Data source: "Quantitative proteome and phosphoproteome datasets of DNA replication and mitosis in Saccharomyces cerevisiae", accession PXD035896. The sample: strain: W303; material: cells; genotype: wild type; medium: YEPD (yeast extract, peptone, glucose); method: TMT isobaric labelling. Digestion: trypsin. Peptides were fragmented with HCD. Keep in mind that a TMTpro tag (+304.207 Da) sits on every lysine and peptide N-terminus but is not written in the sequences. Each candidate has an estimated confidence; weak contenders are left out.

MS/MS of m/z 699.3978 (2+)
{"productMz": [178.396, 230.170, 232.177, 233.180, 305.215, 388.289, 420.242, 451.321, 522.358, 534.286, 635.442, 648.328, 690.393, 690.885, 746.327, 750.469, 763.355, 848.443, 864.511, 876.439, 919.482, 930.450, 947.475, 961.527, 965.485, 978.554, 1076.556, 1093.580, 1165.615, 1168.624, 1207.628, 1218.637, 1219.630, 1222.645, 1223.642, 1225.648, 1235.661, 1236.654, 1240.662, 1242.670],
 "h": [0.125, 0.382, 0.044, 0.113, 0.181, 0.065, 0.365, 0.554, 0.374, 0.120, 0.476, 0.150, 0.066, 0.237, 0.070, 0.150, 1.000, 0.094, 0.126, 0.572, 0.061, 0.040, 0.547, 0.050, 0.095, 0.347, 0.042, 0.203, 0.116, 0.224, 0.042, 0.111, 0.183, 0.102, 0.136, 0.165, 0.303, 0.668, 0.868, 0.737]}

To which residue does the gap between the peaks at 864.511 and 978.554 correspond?
The residue mass of asparagine (N) is 114.043, which matches the gap of 114.043.

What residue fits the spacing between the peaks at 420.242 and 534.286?
Between the peaks lies a gap of 114.044, matching asparagine (N), for which the residue mass is 114.043.

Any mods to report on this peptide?
Nope.

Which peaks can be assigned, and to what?
tag ion (305.215), b1 (420.242), y1 (451.321), y2 (522.358), b2 (534.286), y3 (635.442), b3 (648.328), parent-18(2+) (690.393), parent-17(2+) (690.885), b4-17 (746.327), y4 (750.469), b4 (763.355), a5 (848.443), y5 (864.511), b5 (876.439), a6 (919.482), b6-17 (930.450), b6 (947.475), y6-17 (961.527), y6 (978.554)

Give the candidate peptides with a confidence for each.
DNNDLAK
Conf.: high, 99%